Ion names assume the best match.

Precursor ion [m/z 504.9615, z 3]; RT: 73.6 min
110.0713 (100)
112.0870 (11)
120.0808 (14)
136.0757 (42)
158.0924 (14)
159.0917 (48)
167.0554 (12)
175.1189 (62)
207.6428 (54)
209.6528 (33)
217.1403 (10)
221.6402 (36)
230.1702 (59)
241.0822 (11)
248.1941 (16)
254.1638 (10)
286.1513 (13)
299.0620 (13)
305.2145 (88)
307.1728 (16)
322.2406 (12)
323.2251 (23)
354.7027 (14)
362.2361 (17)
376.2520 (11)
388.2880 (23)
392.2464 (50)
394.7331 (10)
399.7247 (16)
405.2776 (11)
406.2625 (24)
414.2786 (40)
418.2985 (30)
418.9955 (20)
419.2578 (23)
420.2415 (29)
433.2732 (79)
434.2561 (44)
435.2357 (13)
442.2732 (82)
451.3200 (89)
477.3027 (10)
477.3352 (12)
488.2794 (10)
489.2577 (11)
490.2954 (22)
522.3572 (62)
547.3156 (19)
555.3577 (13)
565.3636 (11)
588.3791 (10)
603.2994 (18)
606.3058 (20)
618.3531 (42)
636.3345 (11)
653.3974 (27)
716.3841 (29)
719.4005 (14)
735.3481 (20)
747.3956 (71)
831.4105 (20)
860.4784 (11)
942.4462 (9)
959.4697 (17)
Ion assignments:
y1 +K[+304.2071]	451.32
y2 +A	522.36
y3 +M	653.40
b1 +[+304.2071]-Q	433.27
b2 +G	490.30
b3 +Q	618.35
b4 +E	747.40
b5 +L	860.48
a1	405.28
a4	719.40
tag ion	305.21
Proposed peptide: [+304.2071]-QGQELMAK[+304.2071] - 99%
Bonds covered: 7 of 7 | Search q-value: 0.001 | Protein: GDH/6PGL endoplasmic bifunctional protein (H6PD, O95479) | Location: 72-79 | Neutral mass: 1511.863 Da
Likely interfering peptide: [+304.2071]-HIQDLNWQR (3+), giving y1 175.12, y3 489.26, b2 555.36, y4 603.30, y5 716.38, y6 831.41, y7 959.47

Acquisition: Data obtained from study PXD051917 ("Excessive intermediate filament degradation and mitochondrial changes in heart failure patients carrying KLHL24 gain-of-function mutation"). Source species: Homo sapiens. The peptides come from proteins digested with trypsin. Acquired on Orbitrap Exploris 480 with HCD.